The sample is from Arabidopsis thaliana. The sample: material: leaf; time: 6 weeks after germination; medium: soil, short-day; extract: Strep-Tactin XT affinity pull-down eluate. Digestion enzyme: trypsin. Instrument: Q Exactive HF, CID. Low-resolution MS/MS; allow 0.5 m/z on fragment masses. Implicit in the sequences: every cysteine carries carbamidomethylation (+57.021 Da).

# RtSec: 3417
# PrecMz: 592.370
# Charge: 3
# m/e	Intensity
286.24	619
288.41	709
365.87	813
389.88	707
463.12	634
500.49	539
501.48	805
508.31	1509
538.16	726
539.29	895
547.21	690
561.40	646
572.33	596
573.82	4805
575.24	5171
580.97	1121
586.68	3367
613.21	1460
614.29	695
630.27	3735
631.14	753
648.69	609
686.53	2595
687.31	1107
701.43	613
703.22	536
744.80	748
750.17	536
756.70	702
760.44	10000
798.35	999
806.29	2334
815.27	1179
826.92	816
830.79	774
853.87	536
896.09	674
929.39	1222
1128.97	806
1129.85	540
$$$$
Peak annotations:
501.48,y4
686.53,y12++
760.44,y13++ +F
701.43,b6
815.27,b14++
573.82,b10++ or y10++
630.27,b5 or y11++
586.68,p-H2O+++
Putative peptide: QKFLLAFQAVKQLLK [confident]
Formula: C86H143N21O19
Calculated monoisotopic mass: 1774.0869 Da
Matched intensity: 46%
Cleavages seen: 5 of 14
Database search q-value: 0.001
Measured neutral mass: 1774.088 Da